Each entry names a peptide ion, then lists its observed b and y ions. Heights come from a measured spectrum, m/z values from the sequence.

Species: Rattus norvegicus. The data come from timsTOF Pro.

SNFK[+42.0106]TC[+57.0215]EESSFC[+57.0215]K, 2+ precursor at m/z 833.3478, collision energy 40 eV
mz=307.143 int=36 "y2"
mz=349.151 int=100 "b3"
mz=454.212 int=52 "y3"
mz=519.256 int=58 "b4"
mz=541.244 int=25 "y4"
mz=620.304 int=65 "b5"
mz=628.276 int=71 "y5"
mz=757.319 int=66 "y6"
mz=780.334 int=27 "b6"
mz=886.361 int=24 "y7"
mz=909.377 int=14 "b7"
mz=1046.392 int=94 "y8"
mz=1125.452 int=36 "b9"
mz=1147.439 int=68 "y9"
mz=1317.545 int=39 "y10"

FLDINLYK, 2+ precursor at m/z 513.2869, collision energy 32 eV
mz=310.176 int=23 "y2"
mz=376.187 int=34 "b3"
mz=423.260 int=31 "y3"
mz=489.271 int=58 "b4"
mz=537.303 int=43 "y4"
mz=650.387 int=44 "y5"
mz=716.398 int=12 "b6"
mz=765.414 int=100 "y6"
mz=878.498 int=24 "y7"

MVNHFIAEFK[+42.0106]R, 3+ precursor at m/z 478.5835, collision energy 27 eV
mz=315.147 int=100 "b5 2+"
mz=345.159 int=16 "b3"
mz=345.224 int=38 "y2"
mz=482.218 int=41 "b4"
mz=492.293 int=50 "y3"
mz=545.263 int=22 "b9 2+"
mz=545.296 int=32 "y8 2+"
mz=602.317 int=67 "y9 2+"
mz=621.336 int=46 "y4"
mz=629.286 int=21 "b5"
mz=651.851 int=54 "y10 2+"
mz=692.373 int=79 "y5"
mz=742.370 int=40 "b6"
mz=805.457 int=86 "y6"
mz=813.408 int=24 "b7"
mz=942.450 int=18 "b8"
mz=952.525 int=50 "y7"